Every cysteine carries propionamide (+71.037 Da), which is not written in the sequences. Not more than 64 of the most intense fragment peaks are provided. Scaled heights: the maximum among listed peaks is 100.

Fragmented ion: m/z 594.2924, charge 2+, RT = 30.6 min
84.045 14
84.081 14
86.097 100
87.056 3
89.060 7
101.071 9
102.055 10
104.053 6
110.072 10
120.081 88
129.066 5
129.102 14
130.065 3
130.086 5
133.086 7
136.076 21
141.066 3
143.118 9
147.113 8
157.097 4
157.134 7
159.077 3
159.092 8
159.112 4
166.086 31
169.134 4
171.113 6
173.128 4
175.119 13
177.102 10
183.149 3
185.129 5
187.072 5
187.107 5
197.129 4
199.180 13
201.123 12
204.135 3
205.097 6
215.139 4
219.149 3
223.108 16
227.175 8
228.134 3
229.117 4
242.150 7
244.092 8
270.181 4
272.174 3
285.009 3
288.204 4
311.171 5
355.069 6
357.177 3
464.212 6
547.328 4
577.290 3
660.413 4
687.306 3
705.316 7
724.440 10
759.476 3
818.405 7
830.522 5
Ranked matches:
- KYGDPGSLFGF	likely
Observed mass: 1186.570 Da
Marked peaks:
y1 +F: 166.09
y2 +G: 223.11
b4: 464.21
b7 +PGS: 705.32
b8 +L: 818.41
y2-H2O: 205.10
b7-H2O: 687.31
internal SL-CO: 173.13
internal SL: 201.12
immonium K-NH3: 84.08
immonium L/I: 86.10
immonium F: 120.08
immonium Y: 136.08

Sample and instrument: The sample was taken from Homo sapiens. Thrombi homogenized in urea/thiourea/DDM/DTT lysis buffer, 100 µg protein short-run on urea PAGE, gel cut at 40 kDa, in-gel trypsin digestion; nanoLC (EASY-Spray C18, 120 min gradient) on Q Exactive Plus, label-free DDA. Recorded for this sample: material: cerebral thrombus; clinical group: acute ischemic stroke with large vessel occlusion; treatment: mechanical thrombectomy; extract: gel portion 130-40 kDa, in-gel tryptic digest. Digestion was done with trypsin. Fragmentation by HCD.